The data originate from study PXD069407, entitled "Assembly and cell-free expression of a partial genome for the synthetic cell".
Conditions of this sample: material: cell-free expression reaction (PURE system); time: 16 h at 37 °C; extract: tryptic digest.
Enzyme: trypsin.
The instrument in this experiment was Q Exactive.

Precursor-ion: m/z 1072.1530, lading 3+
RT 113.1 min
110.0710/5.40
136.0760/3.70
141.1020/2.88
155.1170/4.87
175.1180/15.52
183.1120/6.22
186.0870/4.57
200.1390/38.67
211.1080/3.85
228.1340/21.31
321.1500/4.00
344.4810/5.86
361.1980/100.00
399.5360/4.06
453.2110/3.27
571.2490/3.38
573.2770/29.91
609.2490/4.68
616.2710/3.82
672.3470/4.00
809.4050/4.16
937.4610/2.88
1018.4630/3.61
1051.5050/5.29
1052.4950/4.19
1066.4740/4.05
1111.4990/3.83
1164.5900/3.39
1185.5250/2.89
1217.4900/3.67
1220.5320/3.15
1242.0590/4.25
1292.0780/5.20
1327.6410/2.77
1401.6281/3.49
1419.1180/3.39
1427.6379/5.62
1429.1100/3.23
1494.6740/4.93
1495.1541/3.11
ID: NLGQGYVNFGEPMPLMTYLNQHVPDWR plus a calcium ion in place of two protons (+37.947 Da), site not determined (prob. 0.90)
Protein: Glycerol-3-phosphate acyltransferase (plsB, P58130); Protein positions: 461-487; Observed mass: 3213.437 Da
Labelled peaks:
- y2, 361.1980
- a2, 200.1390
- y4, 573.2770
- b2, 228.1340
- y1, 175.1180
- b25(2+), 1427.6379
- Imm-H, 110.0710
- y8, 1051.5050
- GQ internal, 186.0870
- y20(2+), 1242.0590
- y6, 809.4050
- parent-NH3(3+), 1066.4740
- y5, 672.3470
- b2-NH3, 211.1080
- y18(2+), 1111.4990
- b6-NH3, 616.2710
- Imm-Y, 136.0760
- b11, 1217.4900
- y23(2+), 1401.6281
- b25-NH3(2+), 1419.1180
- y9, 1164.5900
- b5-NH3, 453.2110
- y7, 937.4610